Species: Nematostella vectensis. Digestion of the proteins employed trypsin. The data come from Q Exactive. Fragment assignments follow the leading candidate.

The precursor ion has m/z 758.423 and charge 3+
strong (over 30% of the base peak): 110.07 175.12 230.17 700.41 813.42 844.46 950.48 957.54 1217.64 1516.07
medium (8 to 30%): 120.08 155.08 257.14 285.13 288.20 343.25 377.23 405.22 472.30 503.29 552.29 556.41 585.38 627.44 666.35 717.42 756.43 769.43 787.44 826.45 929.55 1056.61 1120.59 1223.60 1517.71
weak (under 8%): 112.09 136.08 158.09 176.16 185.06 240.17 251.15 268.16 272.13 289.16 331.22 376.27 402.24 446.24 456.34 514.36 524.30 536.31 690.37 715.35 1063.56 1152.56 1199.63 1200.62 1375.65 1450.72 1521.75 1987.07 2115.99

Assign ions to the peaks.
175.12 (y1); 289.16 (y2); 402.24 (y3); 503.29 (y4); 666.35 (y5); 813.42 (y6); 950.48 (y7); 1063.56 (y8); 1120.59 (y9); 1217.64 (y10); 472.30 (b2); 585.38 (b3); 700.41 (b4); 787.44 (b5); 844.46 (b6); 957.54 (b7); 1056.61 (b8); 158.09 (y1-NH3); 272.13 (y2-NH3); 1199.63 (y10-H2O); 1200.62 (y10-NH3); 769.43 (b5-H2O); 826.45 (b6-H2O); 331.22 (a1); 929.55 (a7); 155.08 (int PG); 251.15 (int LH); 257.14 (int HF-CO); 268.16 (int PGL); 285.13 (int HF); 405.22 (int PGLH); 552.29 (int PGLHF); 715.35 (int PGLHFY); 110.07 (imm H); 112.09 (imm R-NH3); 120.08 (imm F); 136.08 (imm Y); 230.17 (intact tag)

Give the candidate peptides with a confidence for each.
1) (tmt)-ELLDSGLVPGLHFYTLNR, high

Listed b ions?
b2, b3, b4, b5, b6, b7 and b8.